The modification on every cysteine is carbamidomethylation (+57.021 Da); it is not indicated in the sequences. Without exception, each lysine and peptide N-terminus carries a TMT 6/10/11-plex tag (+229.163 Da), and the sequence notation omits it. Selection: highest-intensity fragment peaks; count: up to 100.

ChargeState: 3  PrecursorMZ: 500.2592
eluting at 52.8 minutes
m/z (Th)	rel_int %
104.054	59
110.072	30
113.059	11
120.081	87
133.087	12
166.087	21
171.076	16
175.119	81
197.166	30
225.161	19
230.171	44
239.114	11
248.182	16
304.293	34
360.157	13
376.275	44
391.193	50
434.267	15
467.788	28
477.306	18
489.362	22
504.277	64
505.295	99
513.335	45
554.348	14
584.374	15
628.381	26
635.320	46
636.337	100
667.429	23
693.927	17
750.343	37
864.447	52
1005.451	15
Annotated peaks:
175.119 y1 +R
391.193 y3 +TD
504.277 y4 +L
635.320 y5 +M
750.343 y6 +D
434.267 b2 +FG
505.295 b3 +A
636.337 b4 +M
864.447 b6 +LD
477.306 a3
360.157 int. MLD
104.054 imm M
120.081 imm F
230.171 intact tag
Proposed peptide: FGAMLDMLTDR, 0.99
Molecular formula: C62[13C]4H108N15[15N]O19S2
Monoisotopic mass: 1497.7523 Da
Precursor error: +2.3 ppm
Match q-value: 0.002
Source protein: CDP-diacylglycerol--inositol 3-phosphatidyltransferase (Cdipt, P70500)
Residues: 63-73
Organism: Rattus norvegicus

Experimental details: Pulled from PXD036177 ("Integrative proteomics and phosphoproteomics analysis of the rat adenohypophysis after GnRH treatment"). The biological material was derived from Rattus norvegicus. For digestion, trypsin was used. MS instrument: Q Exactive HF | fragmentation: HCD.